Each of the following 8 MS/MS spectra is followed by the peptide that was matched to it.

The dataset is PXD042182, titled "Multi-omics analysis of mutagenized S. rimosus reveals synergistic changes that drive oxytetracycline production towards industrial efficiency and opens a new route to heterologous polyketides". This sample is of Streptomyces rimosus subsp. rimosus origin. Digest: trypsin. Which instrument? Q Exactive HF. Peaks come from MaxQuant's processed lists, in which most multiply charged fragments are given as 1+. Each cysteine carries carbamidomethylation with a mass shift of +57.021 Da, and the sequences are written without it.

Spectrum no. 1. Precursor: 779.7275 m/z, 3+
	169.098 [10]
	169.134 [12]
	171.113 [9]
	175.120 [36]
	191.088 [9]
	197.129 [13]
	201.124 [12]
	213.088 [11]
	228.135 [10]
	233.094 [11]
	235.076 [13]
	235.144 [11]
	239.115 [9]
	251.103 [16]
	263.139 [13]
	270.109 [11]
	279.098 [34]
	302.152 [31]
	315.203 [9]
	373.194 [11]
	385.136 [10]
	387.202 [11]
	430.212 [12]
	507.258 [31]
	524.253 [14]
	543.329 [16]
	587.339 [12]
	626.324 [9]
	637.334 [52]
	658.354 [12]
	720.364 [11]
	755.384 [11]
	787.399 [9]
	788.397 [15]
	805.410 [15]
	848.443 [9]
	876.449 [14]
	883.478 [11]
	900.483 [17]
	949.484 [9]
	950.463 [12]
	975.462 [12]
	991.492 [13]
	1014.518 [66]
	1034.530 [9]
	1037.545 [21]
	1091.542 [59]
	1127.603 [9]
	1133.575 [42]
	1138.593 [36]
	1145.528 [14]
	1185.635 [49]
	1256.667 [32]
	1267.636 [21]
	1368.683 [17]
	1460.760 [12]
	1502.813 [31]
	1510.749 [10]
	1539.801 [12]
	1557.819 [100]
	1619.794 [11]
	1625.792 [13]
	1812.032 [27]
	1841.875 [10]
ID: THVGELPDGLGGLGDADLIWSSK (0.90)
Species: Streptomyces rimosus
Annotation:
239.115  b2
507.258  y4
524.253  b5
637.334  b6
848.443  y7
991.492  y20-H2O++
1034.530  y9
1091.542  y10
1133.575  b12

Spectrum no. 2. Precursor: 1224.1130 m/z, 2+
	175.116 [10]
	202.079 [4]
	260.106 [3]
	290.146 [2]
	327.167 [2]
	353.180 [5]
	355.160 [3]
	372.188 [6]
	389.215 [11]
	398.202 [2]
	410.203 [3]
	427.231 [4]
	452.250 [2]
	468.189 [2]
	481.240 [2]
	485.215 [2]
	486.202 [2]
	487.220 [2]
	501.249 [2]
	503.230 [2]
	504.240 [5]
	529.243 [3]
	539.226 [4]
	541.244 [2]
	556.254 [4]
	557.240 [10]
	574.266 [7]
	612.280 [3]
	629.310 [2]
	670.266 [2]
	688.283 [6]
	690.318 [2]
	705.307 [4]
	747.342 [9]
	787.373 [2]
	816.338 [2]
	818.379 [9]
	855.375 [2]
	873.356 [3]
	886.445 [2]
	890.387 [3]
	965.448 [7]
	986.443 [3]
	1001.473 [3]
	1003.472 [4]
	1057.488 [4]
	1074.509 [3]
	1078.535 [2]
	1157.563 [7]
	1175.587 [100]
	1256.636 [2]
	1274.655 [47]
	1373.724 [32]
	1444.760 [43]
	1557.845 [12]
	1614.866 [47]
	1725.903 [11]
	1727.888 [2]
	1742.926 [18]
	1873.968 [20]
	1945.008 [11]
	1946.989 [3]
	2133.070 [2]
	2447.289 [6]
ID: SNLGMAMQGLAVVPLFAGWDVDR (0.98)
Species: Streptomyces rimosus
Annotation:
260.106  int. MQ
290.146  y2
355.160  b4-NH3
372.188  b4
389.215  y3
485.215  b5-H2O
486.202  b5-NH3
487.220  y4-NH3
503.230  b5
504.240  y4
556.254  b6-H2O
557.240  b6-NH3
574.266  b6
688.283  b7-NH3
690.318  y5
705.307  b7
747.342  y6
816.338  b8-NH3
818.379  y7
873.356  b9-NH3
890.387  b9
965.448  y8
986.443  b10-NH3
1003.472  b10
1057.488  b11-NH3
1074.509  b11
1078.535  y9
1175.587  y10
1256.636  y11-H2O
1274.655  y11
1373.724  y12
1444.760  y13
1557.845  y14
1614.866  y15
1725.903  y16-NH3
1742.926  y16
1873.968  y17
1945.008  y18
2133.070  y20

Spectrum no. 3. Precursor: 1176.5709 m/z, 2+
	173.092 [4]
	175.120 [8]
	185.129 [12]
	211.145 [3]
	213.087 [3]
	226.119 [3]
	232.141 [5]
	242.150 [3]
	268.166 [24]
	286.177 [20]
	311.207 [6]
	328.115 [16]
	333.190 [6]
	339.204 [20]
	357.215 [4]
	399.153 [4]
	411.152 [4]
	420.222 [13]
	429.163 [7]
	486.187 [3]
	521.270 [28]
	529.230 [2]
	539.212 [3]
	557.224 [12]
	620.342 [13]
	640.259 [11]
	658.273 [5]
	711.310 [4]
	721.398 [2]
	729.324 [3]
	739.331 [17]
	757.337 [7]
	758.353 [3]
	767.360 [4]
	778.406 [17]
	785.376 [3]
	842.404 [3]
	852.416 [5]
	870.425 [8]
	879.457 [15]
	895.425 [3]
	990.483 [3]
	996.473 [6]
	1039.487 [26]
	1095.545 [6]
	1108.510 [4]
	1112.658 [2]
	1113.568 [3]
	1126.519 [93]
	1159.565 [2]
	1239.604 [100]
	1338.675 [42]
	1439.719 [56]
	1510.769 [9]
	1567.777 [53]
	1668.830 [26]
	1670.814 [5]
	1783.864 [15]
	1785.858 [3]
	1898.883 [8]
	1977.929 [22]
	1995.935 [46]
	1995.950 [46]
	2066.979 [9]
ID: LATAPDDTGATVLSCTGTVTSTGR (0.99)
Species: Streptomyces rimosus
Annotation:
173.092  int. AT
175.120  y1
185.129  b2
213.087  int. PD
232.141  y2
268.166  b3-H2O
286.177  b3
328.115  int. PDD
333.190  y3
339.204  b4-H2O
357.215  b4
399.153  int. APDD
420.222  y4
429.163  int. PDDT
486.187  int. PDDTG
521.270  y5
557.224  int. PDDTGA
620.342  y6
767.360  b8-H2O
778.406  y8
785.376  b8
879.457  y9
895.425  b10-H2O
996.473  b11-H2O
1039.487  y10
1095.545  b12-H2O
1108.510  y11-H2O
1126.519  y11
1239.604  y12
1338.675  y13
1439.719  y14
1510.769  y15
1567.777  y16
1668.830  y17
1783.864  y18
1898.883  y19
1977.929  y20-H2O
1995.935  y20
2066.979  y21

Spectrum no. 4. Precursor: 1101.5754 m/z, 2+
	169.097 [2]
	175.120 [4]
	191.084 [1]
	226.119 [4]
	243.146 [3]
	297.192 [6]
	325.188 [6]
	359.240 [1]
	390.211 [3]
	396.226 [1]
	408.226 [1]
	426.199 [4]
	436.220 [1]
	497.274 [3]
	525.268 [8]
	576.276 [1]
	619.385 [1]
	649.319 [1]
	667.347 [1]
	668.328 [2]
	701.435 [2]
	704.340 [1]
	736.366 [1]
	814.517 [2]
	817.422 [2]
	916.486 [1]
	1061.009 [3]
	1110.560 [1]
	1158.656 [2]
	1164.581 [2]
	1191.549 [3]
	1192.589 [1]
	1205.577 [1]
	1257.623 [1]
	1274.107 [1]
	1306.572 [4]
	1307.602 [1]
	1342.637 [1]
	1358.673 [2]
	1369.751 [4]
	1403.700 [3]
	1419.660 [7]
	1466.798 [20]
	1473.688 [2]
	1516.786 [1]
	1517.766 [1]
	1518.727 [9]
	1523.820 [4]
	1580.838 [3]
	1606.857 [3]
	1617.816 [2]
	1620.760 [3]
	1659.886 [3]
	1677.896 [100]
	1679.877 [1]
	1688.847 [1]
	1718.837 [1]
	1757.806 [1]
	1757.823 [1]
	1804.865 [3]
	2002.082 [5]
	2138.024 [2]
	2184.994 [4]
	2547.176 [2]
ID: AEPAGVPGGPPNGSAELGATLALR (0.99)
Species: Streptomyces rimosus
Annotation:
169.097  int. PA
175.120  y1
226.119  int. PAG
325.188  int. PAGV
359.240  y3
426.199  b5
497.274  a6
525.268  b6
701.435  y7
736.366  b9
814.517  y8
1158.656  y12
1369.751  y14
1466.798  y15
1523.820  y16
1580.838  y17
1659.886  y18-H2O
1677.896  y18
2002.082  y22

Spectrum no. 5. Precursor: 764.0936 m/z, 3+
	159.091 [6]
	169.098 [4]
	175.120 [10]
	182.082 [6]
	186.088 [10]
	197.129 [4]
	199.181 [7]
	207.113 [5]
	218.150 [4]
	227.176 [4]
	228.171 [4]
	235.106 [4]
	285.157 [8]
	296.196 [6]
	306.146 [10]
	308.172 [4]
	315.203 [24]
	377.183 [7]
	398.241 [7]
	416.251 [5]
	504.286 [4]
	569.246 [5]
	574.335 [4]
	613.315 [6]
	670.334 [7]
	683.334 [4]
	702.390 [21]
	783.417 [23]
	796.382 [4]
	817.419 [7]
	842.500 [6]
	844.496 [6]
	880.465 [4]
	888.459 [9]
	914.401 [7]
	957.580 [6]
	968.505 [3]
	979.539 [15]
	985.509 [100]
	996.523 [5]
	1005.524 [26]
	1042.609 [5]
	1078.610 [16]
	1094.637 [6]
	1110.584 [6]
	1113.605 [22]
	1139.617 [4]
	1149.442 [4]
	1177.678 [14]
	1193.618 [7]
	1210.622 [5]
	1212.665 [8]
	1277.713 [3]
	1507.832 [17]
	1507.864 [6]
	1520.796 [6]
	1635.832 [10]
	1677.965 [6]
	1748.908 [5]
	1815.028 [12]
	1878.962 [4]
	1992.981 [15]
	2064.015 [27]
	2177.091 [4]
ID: SFAAVHGLPVVVKPADGAGSVGVR (0.99)
Species: Streptomyces rimosus
Annotation:
169.098  int. PA
175.120  y1
186.088  int. GAG
197.129  int. PV
207.113  a2
228.171  int. VK
235.106  b2
296.196  int. PVV
306.146  b3
308.172  int. AVH
377.183  b4
574.335  y6
613.315  b6
670.334  b7
702.390  y8
783.417  b8
817.419  y9
880.465  b9
888.459  y10
979.539  b10
985.509  y11
1078.610  b11
1113.605  y12
1177.678  b12
1212.665  y13
1507.864  y16
1677.965  y18
1815.028  y19

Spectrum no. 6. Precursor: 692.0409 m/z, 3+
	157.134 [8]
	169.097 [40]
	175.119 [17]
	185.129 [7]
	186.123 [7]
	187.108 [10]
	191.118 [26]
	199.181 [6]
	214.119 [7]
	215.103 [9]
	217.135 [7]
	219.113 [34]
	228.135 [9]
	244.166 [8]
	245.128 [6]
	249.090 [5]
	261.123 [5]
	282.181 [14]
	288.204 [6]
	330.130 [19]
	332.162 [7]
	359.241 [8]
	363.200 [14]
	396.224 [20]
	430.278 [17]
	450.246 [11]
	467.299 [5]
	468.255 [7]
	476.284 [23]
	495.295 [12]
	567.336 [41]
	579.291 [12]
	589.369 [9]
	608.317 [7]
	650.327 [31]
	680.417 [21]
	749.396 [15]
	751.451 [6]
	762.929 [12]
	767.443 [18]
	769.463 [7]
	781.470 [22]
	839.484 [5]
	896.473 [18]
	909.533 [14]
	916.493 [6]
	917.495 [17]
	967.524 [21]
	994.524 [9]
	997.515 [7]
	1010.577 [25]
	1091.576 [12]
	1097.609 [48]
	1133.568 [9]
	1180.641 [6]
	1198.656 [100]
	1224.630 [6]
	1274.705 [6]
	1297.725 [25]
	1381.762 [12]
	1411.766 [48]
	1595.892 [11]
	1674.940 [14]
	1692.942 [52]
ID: FAYPAINVTSTQTLHAALR (0.99)
Species: Streptomyces rimosus
Annotation:
157.134  int. AI-CO
169.097  int. PA
175.119  y1
185.129  int. AI
186.123  int. NV-CO
191.118  a2
214.119  int. NV
219.113  b2
228.135  int. IN
261.123  int. YP
282.181  int. PAI
288.204  y2
332.162  int. AYP
359.241  y3
396.224  int. PAIN
430.278  y4
495.295  int. PAINV
567.336  y5
680.417  y6
762.929  y14++
781.470  y7
909.533  y8
1010.577  y9
1097.609  y10
1180.641  y11-H2O
1198.656  y11
1297.725  y12
1411.766  y13
1595.892  y15
1674.940  y16-H2O
1692.942  y16

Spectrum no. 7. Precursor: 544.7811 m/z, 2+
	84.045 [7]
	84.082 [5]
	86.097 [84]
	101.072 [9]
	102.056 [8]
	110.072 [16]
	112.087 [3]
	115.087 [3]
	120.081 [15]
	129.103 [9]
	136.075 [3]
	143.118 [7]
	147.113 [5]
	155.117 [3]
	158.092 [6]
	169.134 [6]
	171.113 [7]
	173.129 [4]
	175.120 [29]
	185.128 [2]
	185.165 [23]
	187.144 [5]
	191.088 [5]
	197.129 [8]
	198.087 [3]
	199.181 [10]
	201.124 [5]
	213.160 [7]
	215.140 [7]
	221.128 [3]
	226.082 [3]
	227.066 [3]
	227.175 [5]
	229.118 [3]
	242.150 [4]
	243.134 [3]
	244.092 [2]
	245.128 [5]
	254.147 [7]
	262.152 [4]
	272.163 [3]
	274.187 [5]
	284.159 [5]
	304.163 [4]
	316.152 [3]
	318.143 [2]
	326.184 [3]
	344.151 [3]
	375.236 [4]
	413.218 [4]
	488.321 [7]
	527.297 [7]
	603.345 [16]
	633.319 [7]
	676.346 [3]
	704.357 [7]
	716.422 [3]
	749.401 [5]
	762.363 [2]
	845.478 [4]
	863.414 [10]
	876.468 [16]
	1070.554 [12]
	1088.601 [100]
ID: QDEIDILSR (0.99)
Species: Streptomyces rimosus
Annotation:
84.045  immonium E-H2O
86.097  immonium L/I
101.072  a1
102.056  immonium E
112.087  immonium R-NH3
158.092  y1-NH3
175.120  y1
226.082  b2-H2O
227.066  b2-NH3
244.092  b2
245.128  y2-NH3
262.152  y2
375.236  y3
488.321  y4
603.345  y5
716.422  y6
845.478  y7

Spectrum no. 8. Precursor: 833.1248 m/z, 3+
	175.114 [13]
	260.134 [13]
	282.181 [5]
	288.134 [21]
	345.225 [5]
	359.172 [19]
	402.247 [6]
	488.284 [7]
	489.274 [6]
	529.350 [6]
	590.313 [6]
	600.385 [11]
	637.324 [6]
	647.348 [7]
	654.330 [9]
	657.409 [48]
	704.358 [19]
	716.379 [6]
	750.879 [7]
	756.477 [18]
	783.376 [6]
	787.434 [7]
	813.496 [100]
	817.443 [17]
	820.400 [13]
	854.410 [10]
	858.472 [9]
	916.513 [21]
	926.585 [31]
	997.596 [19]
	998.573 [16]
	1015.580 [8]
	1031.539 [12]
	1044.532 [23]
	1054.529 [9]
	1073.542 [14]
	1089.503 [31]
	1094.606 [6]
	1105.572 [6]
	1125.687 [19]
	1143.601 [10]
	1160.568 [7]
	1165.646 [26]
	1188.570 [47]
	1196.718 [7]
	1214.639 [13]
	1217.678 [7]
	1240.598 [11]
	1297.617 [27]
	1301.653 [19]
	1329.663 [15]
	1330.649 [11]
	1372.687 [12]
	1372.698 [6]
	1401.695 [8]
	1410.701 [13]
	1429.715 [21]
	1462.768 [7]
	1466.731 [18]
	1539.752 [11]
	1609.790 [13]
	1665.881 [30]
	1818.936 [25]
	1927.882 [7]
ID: VYTGVHYPGDVLAGAALGVGAALAVR (0.99)
Species: Streptomyces rimosus
Annotation:
345.225  y3
529.350  y5
600.385  y6
657.409  y7
750.879  b15++
756.477  y8
813.496  y9
820.400  b7
926.585  y10
1089.503  b10
1125.687  y13
1188.570  b11
1196.718  y14
1301.653  b12
1372.687  b13
1429.715  b14